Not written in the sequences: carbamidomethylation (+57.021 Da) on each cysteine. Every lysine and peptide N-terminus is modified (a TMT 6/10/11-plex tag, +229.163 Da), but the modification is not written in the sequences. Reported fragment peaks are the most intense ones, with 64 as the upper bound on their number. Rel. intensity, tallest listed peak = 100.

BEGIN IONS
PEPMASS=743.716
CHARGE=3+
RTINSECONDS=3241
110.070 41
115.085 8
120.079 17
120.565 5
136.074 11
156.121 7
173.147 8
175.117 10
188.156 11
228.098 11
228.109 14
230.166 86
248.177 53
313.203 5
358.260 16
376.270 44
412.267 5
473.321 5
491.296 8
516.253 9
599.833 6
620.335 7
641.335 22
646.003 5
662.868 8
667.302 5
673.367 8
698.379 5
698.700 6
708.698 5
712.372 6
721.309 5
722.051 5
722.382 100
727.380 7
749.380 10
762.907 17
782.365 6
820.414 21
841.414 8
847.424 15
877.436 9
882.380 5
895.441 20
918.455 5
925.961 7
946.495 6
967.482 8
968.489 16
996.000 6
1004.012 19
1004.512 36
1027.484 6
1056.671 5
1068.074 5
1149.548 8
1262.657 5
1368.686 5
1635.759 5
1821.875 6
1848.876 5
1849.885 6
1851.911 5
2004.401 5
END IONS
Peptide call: M(+15.99)VNDAEKFAEEDK
Estimated confidence: almost certain, 99%
Competing matches: -
Mods: oxidation on M1 | Chemical formula: C88[13C]12H160N19[15N]3O32S | Bonds covered: 9 of 12 | Protein match: Endoplasmic reticulum chaperone BiP (Hspa5, P20029) | Organism: Mus musculus | Residues the ladder does not order: M1-V2, N3-D4, A5-E6
Fragment annotation: 120.08 is imm(F) | 230.17 is cleaved tag | 358.26 is y1-18 | 376.27 is y1 | 412.27 is b2-64 | 491.30 is y2 | 620.34 is y3 | 641.34 is b4-64 | 662.87 is y7^2 | 712.37 is b5-64 | 722.38 is p-64^3 | 749.38 is y4 | 762.91 is y9^2 | 820.41 is y5 | 841.41 is b6-64 | 877.44 is y11^2 | 918.46 is y12-17^2 | 967.48 is y6 | 1262.66 is b7

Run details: Material from Mus musculus was analysed. Sample conditions: run type: fraction series; material: striatum; mixed conditions: vehicle + L-dopa and sitagliptin + L-dopa; fraction: fraction 07. The sample was digested using trypsin. Fragment spectra were generated by HCD and measured on Orbitrap Exploris 240.